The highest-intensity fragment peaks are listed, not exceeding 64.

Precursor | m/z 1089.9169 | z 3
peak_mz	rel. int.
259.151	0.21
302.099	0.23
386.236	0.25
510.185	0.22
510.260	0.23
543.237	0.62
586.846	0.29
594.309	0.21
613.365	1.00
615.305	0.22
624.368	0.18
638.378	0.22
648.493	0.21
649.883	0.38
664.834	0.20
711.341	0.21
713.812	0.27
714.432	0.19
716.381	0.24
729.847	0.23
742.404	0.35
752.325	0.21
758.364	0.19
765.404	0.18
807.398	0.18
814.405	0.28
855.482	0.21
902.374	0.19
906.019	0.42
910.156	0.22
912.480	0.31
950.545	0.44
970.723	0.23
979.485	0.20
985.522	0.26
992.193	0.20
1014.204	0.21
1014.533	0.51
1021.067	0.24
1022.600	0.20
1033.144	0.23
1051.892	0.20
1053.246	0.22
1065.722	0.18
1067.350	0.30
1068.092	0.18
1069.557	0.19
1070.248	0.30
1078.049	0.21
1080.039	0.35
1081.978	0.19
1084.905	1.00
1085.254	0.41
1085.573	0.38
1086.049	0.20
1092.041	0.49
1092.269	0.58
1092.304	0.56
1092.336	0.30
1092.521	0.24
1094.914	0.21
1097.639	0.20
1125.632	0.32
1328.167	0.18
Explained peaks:
613.365,y5
742.404,y6 +E
855.482,y7 +I
1097.639,y10 +GGK
906.019,y17^2
1014.204,y29^3
1051.892,y30^3 +L
543.237,b5
615.305,b12^2
664.834,b13^2 +V
814.405,b16^2 +ELG
1086.049,b21^2
1328.167,b26^2
1022.600,y9-H2O
912.480,b18-H2O^2
302.099,EDG internal
1014.533,y29^3 isotope
Rank 1: NLAEDGEKLASTVELGLTESLGGKIEPIQQK (confidence 90%)
Formula: C141H239N37O51 | Theoretical neutral mass: 3266.7246 Da | Error: +1.3 ppm | Share of listed intensity explained: 30% | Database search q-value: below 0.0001 | Stretches of unproven order: A3-D5, G6-T12, L15-G16, L17-L21, G22-K24, P27-K31

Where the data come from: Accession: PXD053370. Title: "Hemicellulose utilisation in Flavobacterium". The sample originates from Flavobacterium sp. F52. Conditions of this sample: strain: DSM2064 (UW101); material: whole cells; medium: minimal A medium with glucose. The proteins underwent trypsin digestion. Mass spectrometer used: Orbitrap Fusion.